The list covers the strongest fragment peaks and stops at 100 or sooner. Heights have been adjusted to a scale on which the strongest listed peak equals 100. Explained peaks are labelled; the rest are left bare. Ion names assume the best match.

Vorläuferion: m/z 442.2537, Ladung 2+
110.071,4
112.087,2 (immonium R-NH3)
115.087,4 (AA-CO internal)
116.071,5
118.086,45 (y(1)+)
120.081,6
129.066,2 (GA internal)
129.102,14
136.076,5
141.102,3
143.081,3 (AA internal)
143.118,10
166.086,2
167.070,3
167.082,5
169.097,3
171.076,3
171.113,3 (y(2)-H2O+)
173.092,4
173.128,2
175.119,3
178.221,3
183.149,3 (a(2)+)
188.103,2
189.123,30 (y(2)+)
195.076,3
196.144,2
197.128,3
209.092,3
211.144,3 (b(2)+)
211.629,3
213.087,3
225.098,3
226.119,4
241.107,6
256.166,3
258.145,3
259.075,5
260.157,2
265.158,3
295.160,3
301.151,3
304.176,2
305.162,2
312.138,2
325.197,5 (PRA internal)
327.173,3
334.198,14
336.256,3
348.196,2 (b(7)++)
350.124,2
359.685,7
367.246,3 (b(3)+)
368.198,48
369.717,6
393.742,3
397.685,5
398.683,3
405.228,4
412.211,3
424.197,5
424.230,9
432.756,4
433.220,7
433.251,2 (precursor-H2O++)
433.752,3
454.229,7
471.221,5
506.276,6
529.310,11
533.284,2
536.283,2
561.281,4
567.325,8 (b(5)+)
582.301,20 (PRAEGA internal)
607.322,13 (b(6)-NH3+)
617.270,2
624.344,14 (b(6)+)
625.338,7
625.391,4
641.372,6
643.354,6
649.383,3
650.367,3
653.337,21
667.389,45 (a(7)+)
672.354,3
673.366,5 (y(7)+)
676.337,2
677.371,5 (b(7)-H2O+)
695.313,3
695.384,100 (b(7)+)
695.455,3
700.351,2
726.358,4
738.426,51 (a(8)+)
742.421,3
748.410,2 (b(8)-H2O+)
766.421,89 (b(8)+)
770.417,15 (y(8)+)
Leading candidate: LPRAEGAAV [99%]
PTMs: none
Share of listed intensity explained: 56%
Bond coverage: 7 of 8
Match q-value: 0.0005
Order not shown by the fragments: A4-E5

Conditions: The sample is from Homo sapiens. Sample details: extract: HLA-I bound peptides (immunoprecipitation). Protease: none. Data were collected with HCD fragmentation on Orbitrap Fusion Lumos.